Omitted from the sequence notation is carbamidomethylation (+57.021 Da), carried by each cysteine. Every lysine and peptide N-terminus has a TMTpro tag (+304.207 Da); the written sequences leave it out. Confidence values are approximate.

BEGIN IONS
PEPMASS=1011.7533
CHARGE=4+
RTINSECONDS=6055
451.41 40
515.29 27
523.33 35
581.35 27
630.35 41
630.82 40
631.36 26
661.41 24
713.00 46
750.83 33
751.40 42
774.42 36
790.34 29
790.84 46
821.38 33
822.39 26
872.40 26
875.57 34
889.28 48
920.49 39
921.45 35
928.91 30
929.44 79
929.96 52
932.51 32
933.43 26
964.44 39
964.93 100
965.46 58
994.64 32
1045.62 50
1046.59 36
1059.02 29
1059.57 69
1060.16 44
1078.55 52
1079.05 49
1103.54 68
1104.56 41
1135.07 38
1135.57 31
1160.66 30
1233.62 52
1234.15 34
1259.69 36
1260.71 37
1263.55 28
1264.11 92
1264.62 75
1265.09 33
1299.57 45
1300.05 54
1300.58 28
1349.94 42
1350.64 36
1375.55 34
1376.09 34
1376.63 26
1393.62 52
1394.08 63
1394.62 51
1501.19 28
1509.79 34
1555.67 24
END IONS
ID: IQDLTGLDVSTAEELQVANYGVGGQYEPHFDFAR
Certainty: probable
Not ruled out: none
Mass error: -0.8 ppm; Matched intensity: 27%; Protein match: Prolyl 4-hydroxylase subunit alpha-1 (P4HA1, P13674); Location: 401-434; Species: Homo sapiens; Neutral mass: 4042.984 Da; Order not shown by the fragments: I1-D3, E13-V17, A18-Y20, G21-E27, P28-R34
Interpreted peaks: 889.28 -> y7, 790.34 -> y14^2, 964.93 -> y17^2, 1263.55 -> y22^2, 1299.57 -> y23^2, 1349.94 -> y24^2, 1393.62 -> y25^2, 661.41 -> b3, 774.42 -> b4, 875.57 -> b5, 932.51 -> b6, 1045.62 -> b7, 1160.66 -> b8, 1259.69 -> b9, 1059.02 -> b17^2, 1233.62 -> b20^2, 1046.59 -> b7+i

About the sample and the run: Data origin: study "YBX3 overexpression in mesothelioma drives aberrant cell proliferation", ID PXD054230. Sampled organism(s): Homo sapiens. The study examines changes in RNA-binding proteins in malignant pleural mesothelioma using orthogonal organic phase separation (OOPS). Interfaces (RNA-bound proteins) and inputs (total proteome) of three patient-derived mesothelioma cell lines and healthy primary control cells grown under standard conditions were TMT-multiplexed and analysed, with each deposited result covering all cell lines. Sample details: material: cultured cells; mixed conditions: mesothelioma patient-derived cell lines 7T, 8T, 13T and healthy primary control cells. The peptides come from proteins digested with trypsin. The instrument in this experiment was Orbitrap Fusion Lumos; ions were fragmented by CID. Fragment m/z values are accurate only to about 0.5.